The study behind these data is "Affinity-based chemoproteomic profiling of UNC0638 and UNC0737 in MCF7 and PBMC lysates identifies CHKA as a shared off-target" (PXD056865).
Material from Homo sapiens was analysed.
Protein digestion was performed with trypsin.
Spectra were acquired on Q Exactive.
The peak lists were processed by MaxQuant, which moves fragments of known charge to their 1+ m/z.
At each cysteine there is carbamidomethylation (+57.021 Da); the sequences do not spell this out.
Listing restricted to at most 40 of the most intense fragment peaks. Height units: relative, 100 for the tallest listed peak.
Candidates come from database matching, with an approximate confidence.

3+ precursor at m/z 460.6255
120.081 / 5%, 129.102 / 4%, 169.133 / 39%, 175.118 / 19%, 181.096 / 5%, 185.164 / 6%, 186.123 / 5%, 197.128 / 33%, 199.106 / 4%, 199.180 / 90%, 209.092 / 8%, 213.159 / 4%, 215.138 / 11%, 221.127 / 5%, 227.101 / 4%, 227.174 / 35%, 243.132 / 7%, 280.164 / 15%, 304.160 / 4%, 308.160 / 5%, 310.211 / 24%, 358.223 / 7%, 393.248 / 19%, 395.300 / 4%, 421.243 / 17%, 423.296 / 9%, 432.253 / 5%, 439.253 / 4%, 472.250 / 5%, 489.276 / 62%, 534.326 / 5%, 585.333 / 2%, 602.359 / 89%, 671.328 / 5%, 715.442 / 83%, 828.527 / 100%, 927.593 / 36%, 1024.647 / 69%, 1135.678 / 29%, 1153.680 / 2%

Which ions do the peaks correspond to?
y1 +R: 175.118
y2 +E: 304.160
y3 +K: 432.253
y4 +G: 489.276
y5 +L: 602.359
y6 +L: 715.442
y6^2: 358.223
y7 +L: 828.527
y8 +V: 927.593
y9 +P: 1024.647
y10 +E: 1153.680
b2 +LL: 227.174
y4-NH3: 472.250
y5-NH3: 585.333
y10-H2O: 1135.678
b5-H2O: 534.326
a2: 199.180
internal PV-CO: 169.133
internal VL-CO: 185.164
internal GK: 186.123
internal PV: 197.128
internal EP-CO: 199.106
internal EP-H2O: 209.092
internal VL: 213.159
internal LE-CO: 215.138
internal EP: 227.101
internal LE: 243.132
internal PVL: 310.211
internal PVLL: 423.296
internal LEPV: 439.253

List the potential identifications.
LLEPVLLLGKER (near certain)

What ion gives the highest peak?
m/z 828.527 is y7: the last 7 residues (LLLGKER), charge 1+.

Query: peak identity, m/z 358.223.
The peak at m/z 358.223 is assigned to y6^2, which represents the last 6 residues (LLGKER), charge 2+.

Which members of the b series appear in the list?
b2.

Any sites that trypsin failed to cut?
1: after K10.